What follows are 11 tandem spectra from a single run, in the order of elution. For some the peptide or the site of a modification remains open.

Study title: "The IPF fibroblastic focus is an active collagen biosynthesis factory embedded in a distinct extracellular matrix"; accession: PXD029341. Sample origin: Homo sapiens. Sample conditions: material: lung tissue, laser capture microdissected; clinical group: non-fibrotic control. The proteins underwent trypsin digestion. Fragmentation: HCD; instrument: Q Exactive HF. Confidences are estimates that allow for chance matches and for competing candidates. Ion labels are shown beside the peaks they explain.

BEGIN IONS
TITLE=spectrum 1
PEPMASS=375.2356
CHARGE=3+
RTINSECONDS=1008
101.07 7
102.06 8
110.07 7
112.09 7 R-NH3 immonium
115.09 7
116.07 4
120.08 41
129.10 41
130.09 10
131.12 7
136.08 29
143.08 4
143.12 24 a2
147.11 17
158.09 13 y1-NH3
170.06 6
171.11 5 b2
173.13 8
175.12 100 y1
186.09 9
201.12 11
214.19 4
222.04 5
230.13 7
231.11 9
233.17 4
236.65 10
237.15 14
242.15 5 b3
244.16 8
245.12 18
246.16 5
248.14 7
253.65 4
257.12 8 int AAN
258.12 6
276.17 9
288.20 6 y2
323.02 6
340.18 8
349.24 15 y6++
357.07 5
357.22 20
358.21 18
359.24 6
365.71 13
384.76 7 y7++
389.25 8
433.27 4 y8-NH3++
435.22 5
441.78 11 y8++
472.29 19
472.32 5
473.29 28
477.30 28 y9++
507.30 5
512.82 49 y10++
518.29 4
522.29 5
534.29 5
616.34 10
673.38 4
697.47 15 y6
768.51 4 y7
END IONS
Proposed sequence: VAANAPK(+14.02)GILR [0.40]

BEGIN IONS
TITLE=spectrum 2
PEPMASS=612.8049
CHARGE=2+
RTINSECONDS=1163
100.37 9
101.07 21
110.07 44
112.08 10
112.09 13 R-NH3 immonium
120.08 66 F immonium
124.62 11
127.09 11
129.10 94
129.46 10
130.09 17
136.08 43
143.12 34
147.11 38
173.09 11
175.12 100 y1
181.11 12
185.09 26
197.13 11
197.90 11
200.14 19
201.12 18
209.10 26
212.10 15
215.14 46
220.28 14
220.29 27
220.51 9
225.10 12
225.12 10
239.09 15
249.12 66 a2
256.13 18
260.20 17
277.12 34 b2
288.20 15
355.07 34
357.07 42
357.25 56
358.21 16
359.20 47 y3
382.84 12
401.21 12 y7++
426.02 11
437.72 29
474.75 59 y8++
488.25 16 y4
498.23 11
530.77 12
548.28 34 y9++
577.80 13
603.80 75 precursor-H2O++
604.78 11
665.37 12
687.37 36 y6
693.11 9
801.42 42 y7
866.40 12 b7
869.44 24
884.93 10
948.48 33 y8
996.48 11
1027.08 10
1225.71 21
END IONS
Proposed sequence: EFFNGK(+14.02)EPSR [0.85]

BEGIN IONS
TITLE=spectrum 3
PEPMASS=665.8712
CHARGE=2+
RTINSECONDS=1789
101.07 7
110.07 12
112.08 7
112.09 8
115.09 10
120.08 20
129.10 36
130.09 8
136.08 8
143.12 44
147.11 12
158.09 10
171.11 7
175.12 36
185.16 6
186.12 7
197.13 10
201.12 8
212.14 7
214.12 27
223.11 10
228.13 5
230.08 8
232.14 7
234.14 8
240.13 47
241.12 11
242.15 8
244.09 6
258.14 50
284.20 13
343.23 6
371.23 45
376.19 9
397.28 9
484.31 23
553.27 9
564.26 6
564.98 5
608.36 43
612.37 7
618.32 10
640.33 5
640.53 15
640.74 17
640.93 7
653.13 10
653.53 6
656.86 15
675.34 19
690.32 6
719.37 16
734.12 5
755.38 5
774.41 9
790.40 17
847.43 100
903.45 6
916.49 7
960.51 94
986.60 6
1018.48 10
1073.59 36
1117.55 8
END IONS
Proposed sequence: unidentified

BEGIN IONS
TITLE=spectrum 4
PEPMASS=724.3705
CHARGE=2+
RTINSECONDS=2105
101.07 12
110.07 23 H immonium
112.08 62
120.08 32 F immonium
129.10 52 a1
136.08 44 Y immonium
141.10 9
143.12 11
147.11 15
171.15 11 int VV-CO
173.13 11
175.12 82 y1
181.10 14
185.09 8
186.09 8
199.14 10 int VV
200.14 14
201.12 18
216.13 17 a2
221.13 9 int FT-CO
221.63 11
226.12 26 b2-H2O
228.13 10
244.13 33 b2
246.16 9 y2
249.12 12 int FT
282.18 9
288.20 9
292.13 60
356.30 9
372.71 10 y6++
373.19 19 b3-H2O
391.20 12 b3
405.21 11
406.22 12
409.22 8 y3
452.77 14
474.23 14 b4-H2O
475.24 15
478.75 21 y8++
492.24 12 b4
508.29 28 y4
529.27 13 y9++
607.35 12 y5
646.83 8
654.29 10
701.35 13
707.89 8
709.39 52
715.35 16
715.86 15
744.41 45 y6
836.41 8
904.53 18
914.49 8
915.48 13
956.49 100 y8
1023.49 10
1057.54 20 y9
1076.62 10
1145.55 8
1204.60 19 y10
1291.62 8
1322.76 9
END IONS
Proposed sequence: K(+27.99)SFTPDHVVYAR [0.75]; KS(+27.99)FTPDHVVYAR [0.15]
The site of the modification is ambiguous.

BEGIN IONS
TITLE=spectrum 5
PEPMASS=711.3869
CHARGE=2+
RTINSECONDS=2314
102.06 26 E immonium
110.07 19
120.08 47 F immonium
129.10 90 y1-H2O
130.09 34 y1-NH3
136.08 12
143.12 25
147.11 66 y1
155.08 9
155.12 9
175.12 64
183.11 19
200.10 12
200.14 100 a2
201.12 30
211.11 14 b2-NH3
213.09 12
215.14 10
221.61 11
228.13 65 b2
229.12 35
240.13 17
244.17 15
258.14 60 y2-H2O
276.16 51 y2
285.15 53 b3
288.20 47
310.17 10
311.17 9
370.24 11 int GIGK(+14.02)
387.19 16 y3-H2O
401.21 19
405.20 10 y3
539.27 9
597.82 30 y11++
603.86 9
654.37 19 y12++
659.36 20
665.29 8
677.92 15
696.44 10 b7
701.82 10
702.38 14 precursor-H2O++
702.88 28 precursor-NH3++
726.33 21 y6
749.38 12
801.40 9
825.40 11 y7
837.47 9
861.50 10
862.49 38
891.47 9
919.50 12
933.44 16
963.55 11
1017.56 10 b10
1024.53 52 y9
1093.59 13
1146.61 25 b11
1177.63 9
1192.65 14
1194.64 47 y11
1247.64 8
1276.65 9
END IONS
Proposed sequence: NLGIGK(+14.02)VSSFEEK [0.90]

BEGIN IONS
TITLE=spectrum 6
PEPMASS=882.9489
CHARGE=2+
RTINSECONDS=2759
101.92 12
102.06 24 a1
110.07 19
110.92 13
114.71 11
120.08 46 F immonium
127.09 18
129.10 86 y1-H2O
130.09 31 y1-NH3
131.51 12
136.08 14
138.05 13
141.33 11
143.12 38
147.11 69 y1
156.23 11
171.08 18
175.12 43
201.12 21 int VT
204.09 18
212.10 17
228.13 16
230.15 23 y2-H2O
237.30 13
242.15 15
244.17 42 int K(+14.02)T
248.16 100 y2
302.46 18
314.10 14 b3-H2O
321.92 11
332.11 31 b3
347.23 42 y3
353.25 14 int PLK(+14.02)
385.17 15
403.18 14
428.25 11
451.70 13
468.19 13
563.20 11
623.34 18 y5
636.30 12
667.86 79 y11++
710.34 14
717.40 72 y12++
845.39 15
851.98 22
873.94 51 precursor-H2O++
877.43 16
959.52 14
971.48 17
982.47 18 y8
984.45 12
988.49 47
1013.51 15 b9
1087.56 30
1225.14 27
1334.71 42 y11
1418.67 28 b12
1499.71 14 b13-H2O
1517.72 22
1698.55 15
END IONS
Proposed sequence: ESDVPLK(+14.02)TEEFEVTK [0.85]

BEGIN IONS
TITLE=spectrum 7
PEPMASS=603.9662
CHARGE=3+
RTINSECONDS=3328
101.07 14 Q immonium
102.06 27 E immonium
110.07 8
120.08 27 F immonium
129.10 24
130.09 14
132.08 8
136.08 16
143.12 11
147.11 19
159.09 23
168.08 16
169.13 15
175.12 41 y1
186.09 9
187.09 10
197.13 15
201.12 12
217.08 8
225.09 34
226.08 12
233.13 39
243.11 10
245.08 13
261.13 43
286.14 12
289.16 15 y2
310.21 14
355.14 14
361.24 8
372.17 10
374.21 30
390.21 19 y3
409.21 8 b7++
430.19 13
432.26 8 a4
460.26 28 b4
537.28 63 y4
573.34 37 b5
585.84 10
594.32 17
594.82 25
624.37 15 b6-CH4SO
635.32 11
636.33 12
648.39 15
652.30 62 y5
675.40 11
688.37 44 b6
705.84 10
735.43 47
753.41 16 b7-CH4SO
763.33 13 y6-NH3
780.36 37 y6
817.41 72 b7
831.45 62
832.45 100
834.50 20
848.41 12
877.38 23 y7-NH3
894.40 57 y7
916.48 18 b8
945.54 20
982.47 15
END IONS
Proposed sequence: M(+15.99)K(+14.02)GLIDEVNQDFTNR [0.85]

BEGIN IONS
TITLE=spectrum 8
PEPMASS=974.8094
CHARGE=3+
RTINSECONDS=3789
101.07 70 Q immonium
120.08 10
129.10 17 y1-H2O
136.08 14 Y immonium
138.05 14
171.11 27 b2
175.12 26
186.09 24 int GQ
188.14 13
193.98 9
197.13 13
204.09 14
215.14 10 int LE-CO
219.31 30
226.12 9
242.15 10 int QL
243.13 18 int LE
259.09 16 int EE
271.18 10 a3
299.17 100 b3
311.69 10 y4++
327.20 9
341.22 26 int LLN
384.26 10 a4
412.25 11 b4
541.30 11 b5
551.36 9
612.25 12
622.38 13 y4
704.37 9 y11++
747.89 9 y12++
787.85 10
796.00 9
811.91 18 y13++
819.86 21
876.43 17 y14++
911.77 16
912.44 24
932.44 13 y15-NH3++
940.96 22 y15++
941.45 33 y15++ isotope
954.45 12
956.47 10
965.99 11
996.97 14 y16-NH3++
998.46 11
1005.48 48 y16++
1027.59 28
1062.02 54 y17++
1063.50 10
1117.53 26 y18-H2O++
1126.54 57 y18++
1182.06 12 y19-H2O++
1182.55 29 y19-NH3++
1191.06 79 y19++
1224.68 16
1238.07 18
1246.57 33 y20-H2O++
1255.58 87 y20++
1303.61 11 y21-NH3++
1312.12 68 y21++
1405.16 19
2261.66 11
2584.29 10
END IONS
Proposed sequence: LGQLEEELEEEQSNSELLNDRYRK isolated at M+1 [0.99]

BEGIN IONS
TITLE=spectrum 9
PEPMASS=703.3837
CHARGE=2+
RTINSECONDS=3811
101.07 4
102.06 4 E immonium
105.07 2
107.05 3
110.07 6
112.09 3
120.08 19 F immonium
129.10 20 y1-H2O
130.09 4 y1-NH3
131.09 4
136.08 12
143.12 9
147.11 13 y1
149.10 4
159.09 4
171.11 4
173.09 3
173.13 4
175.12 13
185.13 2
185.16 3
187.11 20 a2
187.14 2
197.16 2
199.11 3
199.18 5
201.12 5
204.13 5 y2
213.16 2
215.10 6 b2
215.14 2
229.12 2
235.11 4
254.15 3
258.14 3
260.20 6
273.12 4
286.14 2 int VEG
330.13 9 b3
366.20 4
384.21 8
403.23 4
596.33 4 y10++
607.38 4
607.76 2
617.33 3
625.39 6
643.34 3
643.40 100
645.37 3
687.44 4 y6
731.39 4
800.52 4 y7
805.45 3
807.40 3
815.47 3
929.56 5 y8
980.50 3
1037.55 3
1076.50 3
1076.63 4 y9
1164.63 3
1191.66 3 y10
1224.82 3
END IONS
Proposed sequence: DVDFELIK(+14.02)VEGK [0.70]; DVDFELIKVE(+14.02)GK [0.15]
The site of the modification is ambiguous.

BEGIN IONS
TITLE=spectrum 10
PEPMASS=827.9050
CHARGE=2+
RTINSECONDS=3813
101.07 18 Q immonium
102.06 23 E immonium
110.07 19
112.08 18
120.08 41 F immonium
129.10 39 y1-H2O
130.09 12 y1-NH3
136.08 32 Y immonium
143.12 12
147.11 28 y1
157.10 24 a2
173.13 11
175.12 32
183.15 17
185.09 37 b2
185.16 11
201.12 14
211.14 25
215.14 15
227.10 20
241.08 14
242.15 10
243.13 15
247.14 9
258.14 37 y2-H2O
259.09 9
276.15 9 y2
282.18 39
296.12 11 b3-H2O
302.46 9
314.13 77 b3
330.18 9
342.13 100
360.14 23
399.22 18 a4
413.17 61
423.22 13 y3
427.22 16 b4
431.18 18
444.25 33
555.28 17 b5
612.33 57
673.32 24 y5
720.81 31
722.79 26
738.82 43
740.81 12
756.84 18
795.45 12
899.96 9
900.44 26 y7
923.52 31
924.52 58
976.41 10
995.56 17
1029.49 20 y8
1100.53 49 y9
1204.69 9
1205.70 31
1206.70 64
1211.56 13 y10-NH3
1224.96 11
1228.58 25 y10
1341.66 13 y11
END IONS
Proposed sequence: SPELQAEAK(+27.99)SYFEK [0.90]

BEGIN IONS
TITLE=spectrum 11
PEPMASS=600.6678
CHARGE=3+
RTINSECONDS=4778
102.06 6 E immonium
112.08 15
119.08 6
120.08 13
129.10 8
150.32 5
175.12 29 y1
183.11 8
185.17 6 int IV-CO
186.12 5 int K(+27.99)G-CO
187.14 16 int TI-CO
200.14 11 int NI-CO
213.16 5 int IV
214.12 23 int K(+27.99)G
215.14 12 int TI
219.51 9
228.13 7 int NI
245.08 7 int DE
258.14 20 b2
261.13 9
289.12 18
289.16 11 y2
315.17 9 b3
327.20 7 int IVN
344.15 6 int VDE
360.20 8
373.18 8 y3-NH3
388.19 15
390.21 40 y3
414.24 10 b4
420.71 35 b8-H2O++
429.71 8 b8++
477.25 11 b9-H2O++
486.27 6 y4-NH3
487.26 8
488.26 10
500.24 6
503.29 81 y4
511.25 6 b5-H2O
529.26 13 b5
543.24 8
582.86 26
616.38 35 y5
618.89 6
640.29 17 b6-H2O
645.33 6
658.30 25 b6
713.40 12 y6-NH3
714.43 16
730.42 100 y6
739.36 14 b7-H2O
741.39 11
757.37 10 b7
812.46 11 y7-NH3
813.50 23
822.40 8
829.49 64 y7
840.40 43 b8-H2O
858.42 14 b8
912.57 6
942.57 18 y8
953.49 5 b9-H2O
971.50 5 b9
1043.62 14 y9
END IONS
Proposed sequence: TK(+27.99)GVDEVTIVNILTNR [0.45]; (+27.99)-TKGVDEVTIVNILTNR [0.35]; T(+27.99)KGVDEVTIVNILTNR [0.05]
The site of the modification is ambiguous.